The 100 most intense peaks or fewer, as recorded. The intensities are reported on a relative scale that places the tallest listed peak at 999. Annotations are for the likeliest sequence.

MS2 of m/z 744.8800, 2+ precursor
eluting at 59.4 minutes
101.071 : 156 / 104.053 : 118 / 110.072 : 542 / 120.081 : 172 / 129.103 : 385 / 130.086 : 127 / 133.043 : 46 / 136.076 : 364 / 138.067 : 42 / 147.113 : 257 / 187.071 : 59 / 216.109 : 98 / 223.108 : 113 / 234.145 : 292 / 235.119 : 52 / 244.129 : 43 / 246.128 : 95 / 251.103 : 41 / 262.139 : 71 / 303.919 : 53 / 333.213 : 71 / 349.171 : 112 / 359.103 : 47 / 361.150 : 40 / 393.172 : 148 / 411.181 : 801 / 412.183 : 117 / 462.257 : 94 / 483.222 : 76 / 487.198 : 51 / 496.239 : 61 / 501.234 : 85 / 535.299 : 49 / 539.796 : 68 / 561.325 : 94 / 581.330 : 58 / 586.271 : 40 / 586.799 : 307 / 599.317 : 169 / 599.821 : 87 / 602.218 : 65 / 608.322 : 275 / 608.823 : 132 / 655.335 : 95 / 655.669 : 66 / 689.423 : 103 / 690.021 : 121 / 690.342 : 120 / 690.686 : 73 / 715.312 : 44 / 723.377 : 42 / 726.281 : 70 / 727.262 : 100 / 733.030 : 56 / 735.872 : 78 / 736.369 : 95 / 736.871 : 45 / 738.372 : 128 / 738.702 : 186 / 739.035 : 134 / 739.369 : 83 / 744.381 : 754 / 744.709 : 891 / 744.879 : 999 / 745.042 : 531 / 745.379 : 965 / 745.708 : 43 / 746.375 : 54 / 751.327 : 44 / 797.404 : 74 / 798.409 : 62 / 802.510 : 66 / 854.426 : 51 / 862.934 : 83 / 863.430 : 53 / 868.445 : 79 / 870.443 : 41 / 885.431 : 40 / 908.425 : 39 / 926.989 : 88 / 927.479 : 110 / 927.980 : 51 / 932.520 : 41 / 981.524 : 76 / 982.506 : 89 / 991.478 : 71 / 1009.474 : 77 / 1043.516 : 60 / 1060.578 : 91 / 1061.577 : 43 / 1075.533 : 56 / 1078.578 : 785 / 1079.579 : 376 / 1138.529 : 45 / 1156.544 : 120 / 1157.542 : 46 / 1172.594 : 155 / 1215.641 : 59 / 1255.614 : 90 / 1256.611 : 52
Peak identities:
prec²⁺: 744.879
prec²⁺+i: 745.379
b3: 411.181
y10: 1078.578
immonium H: 110.072
y1-H2O: 129.103
y10+i: 1079.579
y2: 234.145
y11²⁺: 608.322
y1: 147.113
immonium F: 120.081
y11-H2O²⁺: 599.317
b3-H2O: 393.172
y11²⁺+i: 608.823
y1-NH3: 130.086
b10: 1156.544
b3+i: 412.183
a2: 246.128
prec-NH3²⁺: 736.369
b11: 1255.614
y11-H2O²⁺+i: 599.821
y8: 868.445
prec-H2O²⁺: 735.872
b9: 1009.474
y9: 981.524
y7: 797.404
y3: 333.213
y10²⁺: 539.796
y7+i: 798.409
b9-H2O²⁺: 496.239
y11: 1215.641
y5: 581.330
internal HP: 235.119
b11+i: 1256.611
b10+i: 1157.542
a1: 133.043
prec-NH3²⁺+i: 736.871
b10-H2O: 1138.529
b8: 908.425
Potential peptides:
#1 C[+57.0215]LHPLASETFVSK (very high)
PTMs: carbamidomethylation on C1
Chemical formula: C66H105N17O20S
Mass error: +0.8 ppm
Intensity explained: 53%
Bonds covered: 10 of 12
Source protein: Four and a half LIM domains protein 1 (Fhl1, P97447)
Location: 71-83
Organism: Mus musculus
Precursor neutral mass: 1487.745 Da

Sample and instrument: The sample was taken from Mus musculus. Recorded for this sample: genotype: wild type; health: healthy. Cleaved with trypsin. For these measurements the instrument was Q Exactive HF-X and fragmentation was done by HCD.